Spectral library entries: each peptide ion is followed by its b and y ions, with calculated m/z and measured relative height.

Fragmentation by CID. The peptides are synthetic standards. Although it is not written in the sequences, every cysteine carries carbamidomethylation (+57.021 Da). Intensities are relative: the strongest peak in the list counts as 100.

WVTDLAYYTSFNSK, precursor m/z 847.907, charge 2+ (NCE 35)
286.155 [10] b2
348.188 [10] y3
387.203 [5] b3
495.256 [14] y4
502.230 [10] b4
582.288 [45] y5
597.295 [8] y10 2+
615.314 [24] b5
683.336 [51] y6
686.351 [35] b6
705.333 [4] y12 2+
1009.463 [100] y8
1012.477 [25] b8
1080.500 [87] y9
1113.525 [16] b9
1193.584 [13] y10
1200.557 [6] b10
1308.611 [14] y11
1347.626 [3] b11
1409.658 [66] y12
1461.668 [3] b12
1548.701 [2] b13

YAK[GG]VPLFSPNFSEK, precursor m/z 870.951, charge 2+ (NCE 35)
477.246 [12] b3
478.230 [1] y8 2+
576.314 [44] b4
632.832 [1] y11 2+
721.352 [5] y6
753.901 [5] y12 2+
786.451 [3] b6
789.420 [1] y13 2+
808.384 [10] y7
933.519 [7] b7
955.452 [5] y8
1020.551 [4] b8
1068.536 [1] y9
1165.589 [100] y10
1264.657 [13] y11

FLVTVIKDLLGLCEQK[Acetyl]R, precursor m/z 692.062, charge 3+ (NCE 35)
261.160 [22] b2
301.666 [4] y4 2+
345.224 [12] y2
360.228 [8] b3
381.682 [24] y5 2+
401.265 [2] b7 2+
438.224 [13] y6 2+
458.779 [2] b8 2+
461.276 [5] b4
466.735 [21] y7 2+
473.283 [25] y3
515.321 [6] b9 2+
523.277 [15] y8 2+
560.344 [17] b5
571.863 [15] b10 2+
600.374 [21] b11 2+
602.326 [45] y4
637.332 [5] y10 2+
656.916 [27] b12 2+
673.428 [24] b6
701.380 [7] y11 2+
736.931 [15] b13 2+
757.922 [60] y12 2+
762.356 [74] y5
801.523 [12] b7
807.456 [17] y13 2+
857.980 [62] y14 2+
865.482 [6] b15 2+
875.440 [6] y6
907.514 [100] y15 2+
916.550 [12] b8
932.462 [41] y7
950.534 [29] b16 2+
964.056 [4] y16 2+
1029.634 [18] b9
1045.546 [1] y8
1142.718 [33] b10
1199.740 [16] b11
1312.824 [12] b12

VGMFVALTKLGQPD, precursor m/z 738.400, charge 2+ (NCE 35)
231.098 [29] y2
359.156 [5] y3
416.178 [3] y4
435.206 [8] b4
436.248 [2] y8 2+
474.273 [2] b9 2+
521.301 [3] y10 2+
529.262 [12] y5
530.815 [6] b10 2+
534.274 [11] b5
559.326 [3] b11 2+
594.835 [3] y11 2+
605.312 [18] b6
623.355 [14] b12 2+
657.357 [43] y6
660.355 [7] y12 2+
671.881 [51] b13 2+
688.866 [16] y13 2+
718.396 [23] b7
758.404 [35] y7
819.443 [12] b8
871.488 [20] y8
942.525 [33] y9
947.538 [15] b9
1041.594 [9] y10
1060.622 [19] b10
1117.644 [11] b11
1188.662 [3] y11
1245.702 [100] b12

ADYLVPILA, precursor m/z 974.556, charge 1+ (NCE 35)
350.135 [1] b3
413.276 [99] y4
463.219 [5] b4
512.344 [5] y5
562.287 [39] b5
625.428 [3] y6
659.340 [2] b6
772.424 [28] b7
788.492 [2] y7
885.508 [100] b8
903.519 [2] y8

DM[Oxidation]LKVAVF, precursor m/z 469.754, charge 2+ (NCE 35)
166.086 [44] y1
263.070 [10] b2
265.155 [9] y2
337.681 [4] b6 2+
376.154 [6] b3
387.215 [27] b7 2+
412.241 [1] y7 2+
435.260 [3] y4
504.249 [2] b4
563.355 [7] y5
603.317 [3] b5
674.354 [22] b6
676.439 [17] y6
773.423 [100] b7

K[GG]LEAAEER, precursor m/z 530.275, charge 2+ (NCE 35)
175.119 [7] y1
304.162 [32] y2
356.229 [26] b2
409.206 [2] y7 2+
433.204 [13] y3
443.219 [5] b7 2+
485.272 [25] b3
504.241 [29] y4
556.309 [13] b4
575.278 [41] y5
627.346 [9] b5
704.321 [100] y6
756.389 [23] b6
817.405 [15] y7
885.431 [5] b7

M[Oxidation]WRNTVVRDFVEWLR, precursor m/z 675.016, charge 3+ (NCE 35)
474.282 [50] y3
587.793 [25] b9 2+
603.325 [25] y4
610.333 [12] y9 2+
659.867 [12] y10 2+
661.327 [12] b10 2+
702.393 [25] y5
710.861 [12] b11 2+
767.412 [50] y12 2+
775.383 [100] b12 2+
849.462 [38] y6
868.422 [50] b13 2+
924.964 [50] b14 2+
964.489 [25] y7

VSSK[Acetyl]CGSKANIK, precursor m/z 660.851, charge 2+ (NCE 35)
260.197 [9] y2
331.152 [3] b6 2+
374.240 [8] y3
374.668 [2] b7 2+
438.716 [2] b8 2+
439.232 [2] y8 2+
444.245 [7] b4
445.277 [22] y4
474.234 [3] b9 2+
524.284 [33] y9 2+
531.256 [21] b10 2+
567.800 [100] y10 2+
573.372 [21] y5
587.798 [18] b11 2+
604.276 [15] b5
611.316 [86] y11 2+
717.425 [43] y7
748.329 [4] b7
876.424 [12] b8
877.456 [78] y8
947.461 [9] b9
1047.562 [7] y9
1061.504 [24] b10
1134.594 [6] y10
1174.589 [31] b11
1221.626 [1] y11

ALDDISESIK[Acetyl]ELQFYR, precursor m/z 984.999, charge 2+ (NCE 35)
300.155 [1] b3
338.182 [13] y2
415.182 [8] b4
485.251 [71] y3
528.266 [10] b5
613.309 [100] y4
615.298 [4] b6
678.848 [1] b12 2+
726.393 [54] y5
744.341 [10] b7
777.912 [2] y12 2+
831.373 [9] b8
835.425 [2] y13 2+
855.436 [70] y6
897.943 [5] b15 2+
944.457 [17] b9
949.481 [2] y15 2+
1025.542 [81] y7
1114.563 [23] b10
1138.625 [22] y8
1225.658 [63] y9
1243.605 [28] b11
1354.700 [18] y10
1356.689 [59] b12
1441.732 [49] y11
1484.748 [52] b13
1554.816 [3] y12
1631.816 [23] b14
1669.843 [1] y13
1794.880 [17] b15

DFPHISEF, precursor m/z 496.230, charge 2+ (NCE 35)
166.086 [45] y1
249.111 [1] b4 2+
263.103 [34] b2
295.129 [9] y2
316.656 [6] y5 2+
349.169 [3] b6 2+
365.182 [8] y6 2+
382.161 [4] y3
413.690 [68] b7 2+
438.716 [17] y7 2+
610.298 [7] b5
632.304 [2] y5
697.330 [18] b6
729.357 [100] y6
826.373 [99] b7

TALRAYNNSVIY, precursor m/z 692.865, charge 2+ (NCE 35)
295.165 [20] y2
442.277 [2] b4
481.266 [2] y4
496.251 [4] b9 2+
513.314 [2] b5
545.786 [43] b10 2+
595.309 [2] y5
602.328 [100] b11 2+
606.822 [1] y10 2+
676.378 [5] b6
709.352 [2] y6
790.421 [4] b7
904.464 [5] b8
991.496 [4] b9
1090.564 [79] b10
1203.648 [4] b11

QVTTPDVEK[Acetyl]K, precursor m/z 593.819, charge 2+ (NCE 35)
228.134 [7] b2
317.218 [6] y2
329.182 [2] b3
379.208 [9] y6 2+
430.230 [11] b4
446.261 [7] y3
480.256 [6] y8 2+
545.329 [3] y4
660.356 [1] y5
741.378 [1] b7
757.409 [100] y6
858.457 [8] y7
870.420 [2] b8
959.504 [31] y8
1040.526 [1] b9

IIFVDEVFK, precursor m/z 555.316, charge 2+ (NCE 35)
227.175 [22] b2
294.181 [1] y2
374.244 [6] b3
393.250 [1] y3
442.232 [8] y7 2+
473.312 [3] b4
498.774 [3] y8 2+
522.292 [2] y4
588.339 [1] b5
637.319 [7] y5
717.382 [1] b6
736.388 [12] y6
883.456 [100] y7
963.519 [2] b8
996.540 [2] y8